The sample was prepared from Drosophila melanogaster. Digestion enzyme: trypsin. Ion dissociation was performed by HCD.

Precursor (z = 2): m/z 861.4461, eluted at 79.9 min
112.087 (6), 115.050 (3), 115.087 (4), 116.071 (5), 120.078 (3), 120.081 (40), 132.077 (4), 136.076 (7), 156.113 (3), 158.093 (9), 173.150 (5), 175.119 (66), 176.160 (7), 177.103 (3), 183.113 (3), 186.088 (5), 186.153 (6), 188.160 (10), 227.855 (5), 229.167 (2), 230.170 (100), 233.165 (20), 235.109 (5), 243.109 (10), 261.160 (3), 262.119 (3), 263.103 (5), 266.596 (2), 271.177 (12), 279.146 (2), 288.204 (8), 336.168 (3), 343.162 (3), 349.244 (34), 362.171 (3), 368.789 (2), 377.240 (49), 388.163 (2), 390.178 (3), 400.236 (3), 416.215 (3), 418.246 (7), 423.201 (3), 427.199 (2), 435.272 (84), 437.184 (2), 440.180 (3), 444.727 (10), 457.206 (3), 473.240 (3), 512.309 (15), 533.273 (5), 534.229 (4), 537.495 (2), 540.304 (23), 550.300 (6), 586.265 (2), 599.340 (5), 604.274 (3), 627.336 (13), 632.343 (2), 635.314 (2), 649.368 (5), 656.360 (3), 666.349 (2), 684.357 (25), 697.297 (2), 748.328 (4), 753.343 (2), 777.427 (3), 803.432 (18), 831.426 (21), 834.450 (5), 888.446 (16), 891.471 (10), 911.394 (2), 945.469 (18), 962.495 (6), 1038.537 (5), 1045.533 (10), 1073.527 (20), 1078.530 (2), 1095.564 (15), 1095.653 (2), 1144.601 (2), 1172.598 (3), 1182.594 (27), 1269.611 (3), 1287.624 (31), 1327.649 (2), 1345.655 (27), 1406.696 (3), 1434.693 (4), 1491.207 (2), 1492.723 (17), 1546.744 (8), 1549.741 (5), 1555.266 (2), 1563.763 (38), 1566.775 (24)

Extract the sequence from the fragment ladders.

The precursor m/z of 861.4461 at charge 2+ translates to a neutral mass of 1720.878 Da.

y ladder from the C-terminus, baseline water + proton = 19.018:
y1 175.119: +156.101 = R
y2 288.204: +113.085 = L/I
y3 435.272: +147.068 = F
y4 550.300: +115.028 = D
y5 649.368: +99.068 = V
y6 777.427: +128.059 = Q
y7 834.450: +57.023 = G
y8 891.471: +57.021 = G
y9 1038.537: +147.066 = F
y10 1095.564: +57.027 = G
y11 1182.594: +87.030 = S
y12 1345.655: +163.061 = Y
Delta (MH+ - last y): 376.23 = F with the terminal +229.16

We read the b series from the N-terminus, starting from a proton (1.007):
b1 377.240: +376.233 = F with the terminal +229.16
b2 540.304: +163.064 = Y
b3 627.336: +87.032 = S
b4 684.357: +57.021 = G
b5 831.426: +147.069 = F
b6 888.446: +57.020 = G
b7 945.469: +57.023 = G
b8 1073.527: +128.058 = Q
b9 1172.598: +99.071 = V
b10 1287.624: +115.026 = D
b11 1434.693: +147.069 = F
Last b ion to whole peptide (MH+, less water): 269.18 = a mass that would fit L/I + R

Result: (+229.16)-FYSGFGGQVDFIR, 1720.878 Da (calculated). These steps cannot tell L from I.

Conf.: 99%
Fragment matches: 175.119 is y1 | 288.204 is y2 | 435.272 is y3 | 550.300 is y4 | 649.368 is y5 | 777.427 is y6 | 834.450 is y7 | 891.471 is y8 | 1038.537 is y9 | 1095.564 is y10 | 1182.594 is y11 | 1345.655 is y12 | 377.240 is b1 | 540.304 is b2 | 627.336 is b3 | 684.357 is b4 | 831.426 is b5 | 888.446 is b6 | 945.469 is b7 | 1073.527 is b8 | 1172.598 is b9 | 1287.624 is b10 | 1434.693 is b11 | 158.093 is y1-NH3 | 271.177 is y2-NH3 | 418.246 is y3-NH3 | 533.273 is y4-NH3 | 632.343 is y5-NH3 | 1078.530 is y10-NH3 | 1327.649 is y12-H2O | 666.349 is b4-H2O | 1269.611 is b10-H2O | 349.244 is a1 | 512.309 is a2 | 599.340 is a3 | 656.360 is a4 | 803.432 is a5 | 1045.533 is a8 | 1144.601 is a9 | 1406.696 is a11 | 115.050 is internal GG | 186.088 is internal GQ | 233.165 is internal FI-CO | 235.109 is internal DF-CO | 243.109 is internal GGQ | 261.160 is internal FI | 262.119 is internal GFG | 263.103 is internal DF | 343.162 is internal QVD | 362.171 is internal VDF | 390.178 is internal FGGQ | 112.087 is imm. R-NH3 | 120.081 is imm. F | 136.076 is imm. Y | 230.170 is whole tag